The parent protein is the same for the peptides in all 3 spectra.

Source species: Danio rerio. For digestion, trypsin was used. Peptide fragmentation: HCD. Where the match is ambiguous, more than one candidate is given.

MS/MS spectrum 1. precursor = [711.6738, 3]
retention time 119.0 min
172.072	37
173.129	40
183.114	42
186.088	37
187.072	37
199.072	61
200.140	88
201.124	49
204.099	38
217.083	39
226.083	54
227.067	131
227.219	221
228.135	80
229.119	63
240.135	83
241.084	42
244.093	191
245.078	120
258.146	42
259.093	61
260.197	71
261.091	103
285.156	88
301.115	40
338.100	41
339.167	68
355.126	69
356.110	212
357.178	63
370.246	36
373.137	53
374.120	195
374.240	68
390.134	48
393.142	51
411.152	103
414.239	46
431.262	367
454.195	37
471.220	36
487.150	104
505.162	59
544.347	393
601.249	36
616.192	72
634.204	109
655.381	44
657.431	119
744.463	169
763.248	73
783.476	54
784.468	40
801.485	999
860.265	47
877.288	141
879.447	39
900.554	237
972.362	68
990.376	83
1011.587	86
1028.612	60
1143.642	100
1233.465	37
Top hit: EDEMEENLDQVGSIIGNLK (0.99)
Ion assignments:
172.072	37 "int(GN)"
173.129	40 "int(SI-CO)"
183.114	42 "int(SI-H2O)"
186.088	37 "?"
187.072	37 "?"
199.072	61 "?"
200.140	88 "int(NL-CO)"
201.124	49 "int(SI)"
204.099	38 "?"
217.083	39 "a2"
226.083	54 "int(EN-H2O)"
227.067	131 "b2-H2O"
227.219	221 "?"
228.135	80 "int(NL)"
229.119	63 "int(LD)"
240.135	83 "int(GSI-H2O)"
241.084	42 "int(EE-H2O)"
244.093	191 "int(EN)"
245.078	120 "b2"
258.146	42 "int(GSI)"
259.093	61 "int(EE)"
260.197	71 "y2"
261.091	103 "int(EM)"
285.156	88 "int(QVG)"
301.115	40 "?"
338.100	41 "?"
339.167	68 "int(ENL-H2O)"
355.126	69 "int(EEN-H2O)"
356.110	212 "b3-H2O"
357.178	63 "int(ENL)"
370.246	36 "?"
373.137	53 "int(EEN)"
374.120	195 "b3"
374.240	68 "y3"
390.134	48 "int(EME)"
393.142	51 "?"
411.152	103 "?"
414.239	46 "y4-NH3"
431.262	367 "y4"
454.195	37 "?"
471.220	36 "int(NLDQ)"
487.150	104 "b4-H2O"
505.162	59 "b4"
544.347	393 "y5"
601.249	36 "?"
616.192	72 "b5-H2O"
634.204	109 "b5"
655.381	44 "?"
657.431	119 "y6"
744.463	169 "y7"
763.248	73 "b6"
783.476	54 "y8-H2O"
784.468	40 "?"
801.485	999 "y8"
860.265	47 "b7-NH3"
877.288	141 "b7"
879.447	39 "?"
900.554	237 "y9"
972.362	68 "b8-H2O"
990.376	83 "b8"
1011.587	86 "y10-NH3"
1028.612	60 "y10"
1143.642	100 "y11"
1233.465	37 "b10"

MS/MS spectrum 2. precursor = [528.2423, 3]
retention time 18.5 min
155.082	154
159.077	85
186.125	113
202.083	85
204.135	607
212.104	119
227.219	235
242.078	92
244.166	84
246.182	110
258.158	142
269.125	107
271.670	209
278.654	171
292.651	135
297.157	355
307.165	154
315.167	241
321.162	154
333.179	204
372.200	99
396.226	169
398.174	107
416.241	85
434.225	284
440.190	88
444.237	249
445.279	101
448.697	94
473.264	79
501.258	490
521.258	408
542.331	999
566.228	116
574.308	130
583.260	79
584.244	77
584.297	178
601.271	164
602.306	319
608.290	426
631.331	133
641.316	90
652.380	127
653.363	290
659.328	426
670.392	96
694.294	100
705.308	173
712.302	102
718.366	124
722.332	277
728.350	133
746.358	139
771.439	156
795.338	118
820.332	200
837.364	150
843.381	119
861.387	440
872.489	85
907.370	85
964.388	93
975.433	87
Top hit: RTWGTGSDNSSTEGK (0.99)
Ion assignments:
155.082	154 "?"
159.077	85 "int(GT)"
186.125	113 "y2-H2O"
202.083	85 "int(NS)"
204.135	607 "y2"
212.104	119 "?"
227.219	235 "?"
242.078	92 "?"
244.166	84 "?"
246.182	110 "?"
258.158	142 "b2"
269.125	107 "?"
271.670	209 "?"
278.654	171 "?"
292.651	135 "b5-H2O(2+)"
297.157	355 "?"
307.165	154 "?"
315.167	241 "y3-H2O"
321.162	154 "b6-H2O(2+)"
333.179	204 "y3"
372.200	99 "?"
396.226	169 "?"
398.174	107 "?"
416.241	85 "a3"
434.225	284 "y4"
440.190	88 "?"
444.237	249 "b3"
445.279	101 "?"
448.697	94 "?"
473.264	79 "a4"
501.258	490 "b4"
521.258	408 "y5"
542.331	999 "?"
566.228	116 "?"
574.308	130 "a5"
583.260	79 "?"
584.244	77 "?"
584.297	178 "b5-H2O"
601.271	164 "?"
602.306	319 "b5"
608.290	426 "y6"
631.331	133 "a6"
641.316	90 "b6-H2O"
652.380	127 "?"
653.363	290 "?"
659.328	426 "b6"
670.392	96 "?"
694.294	100 "?"
705.308	173 "y7-NH3"
712.302	102 "?"
718.366	124 "a7"
722.332	277 "y7"
728.350	133 "b7-H2O"
746.358	139 "b7"
771.439	156 "?"
795.338	118 "?"
820.332	200 "y8-NH3"
837.364	150 "y8"
843.381	119 "b8-H2O"
861.387	440 "b8"
872.489	85 "?"
907.370	85 "y9-NH3"
964.388	93 "y10-NH3"
975.433	87 "b9"

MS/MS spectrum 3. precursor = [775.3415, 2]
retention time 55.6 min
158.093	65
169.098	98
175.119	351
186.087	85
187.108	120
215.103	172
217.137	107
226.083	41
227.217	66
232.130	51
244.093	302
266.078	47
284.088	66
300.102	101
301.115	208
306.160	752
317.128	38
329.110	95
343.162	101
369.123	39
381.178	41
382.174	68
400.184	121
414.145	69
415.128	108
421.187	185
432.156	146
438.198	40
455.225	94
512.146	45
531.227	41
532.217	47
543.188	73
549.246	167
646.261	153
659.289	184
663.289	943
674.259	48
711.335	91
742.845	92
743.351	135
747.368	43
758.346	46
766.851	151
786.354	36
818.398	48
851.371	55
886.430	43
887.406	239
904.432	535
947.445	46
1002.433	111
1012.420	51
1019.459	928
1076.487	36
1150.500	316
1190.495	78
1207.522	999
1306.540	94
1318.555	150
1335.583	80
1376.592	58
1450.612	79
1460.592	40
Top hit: VDQGMDQINQDMR (0.99)
Ion assignments:
158.093	65 "y1-NH3"
169.098	98 "?"
175.119	351 "y1"
186.087	85 "int(QG)"
187.108	120 "a2"
215.103	172 "b2"
217.137	107 "?"
226.083	41 "?"
227.217	66 "?"
232.130	51 "?"
244.093	302 "int(DQ)"
266.078	47 "?"
284.088	66 "?"
300.102	101 "?"
301.115	208 "int(DQG)"
306.160	752 "y2"
317.128	38 "int(QGM)"
329.110	95 "?"
343.162	101 "b3"
369.123	39 "?"
381.178	41 "?"
382.174	68 "b4-H2O"
400.184	121 "b4"
414.145	69 "?"
415.128	108 "?"
421.187	185 "y3"
432.156	146 "int(DQGM)"
438.198	40 "?"
455.225	94 "?"
512.146	45 "?"
531.227	41 "b5"
532.217	47 "y4-NH3"
543.188	73 "?"
549.246	167 "y4"
646.261	153 "?"
659.289	184 "y11-H2O(2+)"
663.289	943 "y5"
674.259	48 "?"
711.335	91 "?"
742.845	92 "?"
743.351	135 "?"
747.368	43 "?"
758.346	46 "?"
766.851	151 "?"
786.354	36 "?"
818.398	48 "?"
851.371	55 "?"
886.430	43 "y7-H2O"
887.406	239 "?"
904.432	535 "y7"
947.445	46 "?"
1002.433	111 "y8-NH3"
1012.420	51 "?"
1019.459	928 "y8"
1076.487	36 "?"
1150.500	316 "y9"
1190.495	78 "y10-NH3"
1207.522	999 "y10"
1306.540	94 "?"
1318.555	150 "y11-NH3"
1335.583	80 "y11"
1376.592	58 "?"
1450.612	79 "y12"
1460.592	40 "?"
Probable co-eluting peptide: MLDDEEATDNELR, 2+, precursor 775.84. Ions: y6 747.368, y7 818.398, y8 947.445, y9 1076.487, y11 1306.540

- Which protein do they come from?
  Synaptosomal-associated protein (snap23.1, A0A8M2B5L7).

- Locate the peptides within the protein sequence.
  VDQGMDQINQDMR (78-90), RTWGTGSDNSSTEGK (124-138), EDEMEENLDQVGSIIGNLK (177-195).

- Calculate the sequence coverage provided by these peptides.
  47 of the 237 residues, or 20%.